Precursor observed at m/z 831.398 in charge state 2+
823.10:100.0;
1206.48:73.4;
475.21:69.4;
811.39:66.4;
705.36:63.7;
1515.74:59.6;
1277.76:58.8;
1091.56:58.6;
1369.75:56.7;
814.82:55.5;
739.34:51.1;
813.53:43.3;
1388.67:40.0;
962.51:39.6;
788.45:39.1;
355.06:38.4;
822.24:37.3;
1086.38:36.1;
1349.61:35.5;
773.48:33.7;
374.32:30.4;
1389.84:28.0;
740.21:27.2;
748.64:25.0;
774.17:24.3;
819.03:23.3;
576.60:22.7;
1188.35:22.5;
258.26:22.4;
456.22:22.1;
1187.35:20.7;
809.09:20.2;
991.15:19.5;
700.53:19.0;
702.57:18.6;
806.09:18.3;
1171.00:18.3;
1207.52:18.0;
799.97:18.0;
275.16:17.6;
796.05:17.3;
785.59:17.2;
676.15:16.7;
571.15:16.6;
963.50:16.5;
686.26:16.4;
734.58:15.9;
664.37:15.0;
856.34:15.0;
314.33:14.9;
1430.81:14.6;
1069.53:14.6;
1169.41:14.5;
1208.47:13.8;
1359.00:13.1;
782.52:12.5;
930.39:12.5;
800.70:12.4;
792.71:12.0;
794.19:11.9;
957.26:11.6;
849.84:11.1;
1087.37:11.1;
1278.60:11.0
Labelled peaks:
y_2 +QK	275.16
y_3 +V	374.32
y_4 +T	475.21
y_5 +T	576.60
y_6 +E	705.36
y_8 +EQ	962.51
y_9 +E	1091.56
y_10 +D	1206.48
y_11 +A	1277.76
y_13++ +EA	739.34
y_14++ +L	796.05
b_3 +ALE	314.33
b_5 +AA	456.22
b_6 +D	571.15
b_7 +E	700.53
b_9 +EQ	957.26
b_10 +E	1086.38
b_11 +T	1187.35
b_14 +TVQ	1515.74
y_2-NH3	258.26
b_8-H2O	811.39
b_10-NH3	1069.53
b_11-H2O	1169.41
prec-H2O++	822.24
y_8 isotope	963.50
b_10 isotope	1087.37
y_10 isotope	1207.52
y_11 isotope	1278.60
Rank 1: ALEAADEEQETTVQK [almost certain]
Mods: none | Theoretical neutral mass: 1660.7792 Da | Bond coverage: 13 of 14 | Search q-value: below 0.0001 | Protein: Tryptophan-rich sensory protein (B2M23_18125, A0AAC9W4H7) | Residues: 71-85 | Order not shown by the fragments: E8-Q9

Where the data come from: Sample source (organism): Eubacterium limosum. Recorded for this sample: strain: ATCC 8486; genome: CP019962.1; material: cells; treatment: gamma-butyrobetaine as growth substrate; dose: 50 mM; medium: defined anaerobic low salt medium. The enzyme used for digestion was trypsin. The mass spectrometer used for acquisition was Orbitrap Fusion. Fragment tolerance: 0.5 m/z.